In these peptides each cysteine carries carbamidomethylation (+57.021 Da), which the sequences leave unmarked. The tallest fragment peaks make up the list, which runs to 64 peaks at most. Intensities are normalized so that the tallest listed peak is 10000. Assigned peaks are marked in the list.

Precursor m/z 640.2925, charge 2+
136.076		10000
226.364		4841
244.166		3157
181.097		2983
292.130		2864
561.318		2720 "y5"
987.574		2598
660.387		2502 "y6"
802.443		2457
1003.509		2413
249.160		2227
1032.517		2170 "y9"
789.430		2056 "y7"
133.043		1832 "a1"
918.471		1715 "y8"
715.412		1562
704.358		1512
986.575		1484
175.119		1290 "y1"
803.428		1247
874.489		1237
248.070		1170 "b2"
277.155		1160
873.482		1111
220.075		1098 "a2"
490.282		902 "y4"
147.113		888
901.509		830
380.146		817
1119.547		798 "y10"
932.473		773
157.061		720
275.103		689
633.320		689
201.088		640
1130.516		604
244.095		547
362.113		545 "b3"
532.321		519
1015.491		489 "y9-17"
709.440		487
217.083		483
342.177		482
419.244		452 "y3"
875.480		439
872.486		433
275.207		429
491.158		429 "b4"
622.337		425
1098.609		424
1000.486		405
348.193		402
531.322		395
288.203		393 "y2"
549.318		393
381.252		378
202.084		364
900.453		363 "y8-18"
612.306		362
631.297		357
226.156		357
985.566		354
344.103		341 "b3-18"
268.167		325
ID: CSNEEVAAMIR (almost certain)
Modifications: only the fixed ones | Precursor mass error: +0.6 ppm | Matched intensity: 27% | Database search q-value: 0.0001 | Organism: Homo sapiens | Neutral mass: 1278.570 Da | Order not fixed by the main ion series: none

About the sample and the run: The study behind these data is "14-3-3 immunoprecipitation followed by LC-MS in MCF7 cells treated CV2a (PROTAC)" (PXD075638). organism=Homo sapiens. Recorded for this sample: strain: MCF7; material: cells; extract: pan-14-3-3 immunoprecipitation. Enzyme used for proteolysis: trypsin. Setup: Orbitrap Exploris 480, HCD.